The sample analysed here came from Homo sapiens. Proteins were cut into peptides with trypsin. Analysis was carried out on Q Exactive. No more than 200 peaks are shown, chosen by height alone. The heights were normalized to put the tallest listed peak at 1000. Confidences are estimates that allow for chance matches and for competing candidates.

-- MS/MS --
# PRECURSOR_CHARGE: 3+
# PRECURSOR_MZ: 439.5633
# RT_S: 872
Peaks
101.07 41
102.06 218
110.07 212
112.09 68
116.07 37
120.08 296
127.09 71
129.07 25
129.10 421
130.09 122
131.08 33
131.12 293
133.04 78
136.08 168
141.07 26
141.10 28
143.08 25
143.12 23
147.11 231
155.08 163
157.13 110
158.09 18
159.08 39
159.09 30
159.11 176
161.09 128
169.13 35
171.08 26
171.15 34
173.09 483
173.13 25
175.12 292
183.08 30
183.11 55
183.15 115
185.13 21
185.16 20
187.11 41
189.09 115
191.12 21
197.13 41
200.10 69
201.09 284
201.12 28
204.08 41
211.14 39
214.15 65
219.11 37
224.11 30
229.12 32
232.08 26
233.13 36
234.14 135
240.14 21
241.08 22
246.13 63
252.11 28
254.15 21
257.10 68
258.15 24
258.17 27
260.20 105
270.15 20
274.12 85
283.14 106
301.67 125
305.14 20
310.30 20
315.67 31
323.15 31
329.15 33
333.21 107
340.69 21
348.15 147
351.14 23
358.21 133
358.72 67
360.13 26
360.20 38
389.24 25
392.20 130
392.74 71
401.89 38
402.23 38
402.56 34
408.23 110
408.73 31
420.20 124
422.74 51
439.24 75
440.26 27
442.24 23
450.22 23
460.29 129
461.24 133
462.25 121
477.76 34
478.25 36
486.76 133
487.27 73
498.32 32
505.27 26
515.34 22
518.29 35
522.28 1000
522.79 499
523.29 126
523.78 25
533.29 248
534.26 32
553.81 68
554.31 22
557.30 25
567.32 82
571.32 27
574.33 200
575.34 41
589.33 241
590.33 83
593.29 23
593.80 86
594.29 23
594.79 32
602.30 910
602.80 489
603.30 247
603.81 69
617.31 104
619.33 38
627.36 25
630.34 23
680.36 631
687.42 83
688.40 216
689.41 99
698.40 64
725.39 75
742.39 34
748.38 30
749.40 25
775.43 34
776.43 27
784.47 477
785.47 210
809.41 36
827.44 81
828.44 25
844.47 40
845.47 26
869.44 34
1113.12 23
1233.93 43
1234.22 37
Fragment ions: 175.12 = y(1) +R | 515.34 = y(4) +ALR | 258.17 = y(4)^2 | 358.21 = y(6)^2 +AE | 844.47 = y(7) +E | 486.76 = y(8)^2 +Q | 522.28 = y(9)^2 +A | 602.30 = y(10)^2 +C[+57.0215] | 274.12 = b(2) +LC[+57.0215] | 158.09 = y(1)-17 | 498.32 = y(4)-17 | 627.36 = y(5)-17 | 698.40 = y(6)-17 | 827.44 = y(7)-17 | 477.76 = y(8)-18^2 | 478.25 = y(8)-17^2 | 593.29 = y(10)-18^2 | 246.13 = a(2) | 329.15 = internal AQE | 360.13 = internal C[+57.0215]AQ | 101.07 = Q immonium | 102.06 = E immonium | 112.09 = R-17 immonium | 133.04 = C(cam) immonium | 358.72 = y(6)^2 isotope | 487.27 = y(8)^2 isotope | 522.79 = y(9)^2 isotope | 523.29 = y(9)^2 2nd isotope | 602.80 = y(10)^2 isotope | 603.30 = y(10)^2 2nd isotope | 828.44 = y(7)-17 isotope | 845.47 = y(7) isotope
Proposed peptide: LC[+57.0215]AQEAEALRR (confidence 99%)
Calculated mass: 1315.6667 Da | Precursor mass error: +1.1 ppm | Intensity explained: 33% | Protein match: Synemin (SYNM, O15061) | Species: Homo sapiens | Precursor neutral mass: 1315.668 Da | Order not shown by the fragments: A6-E7, A8-R10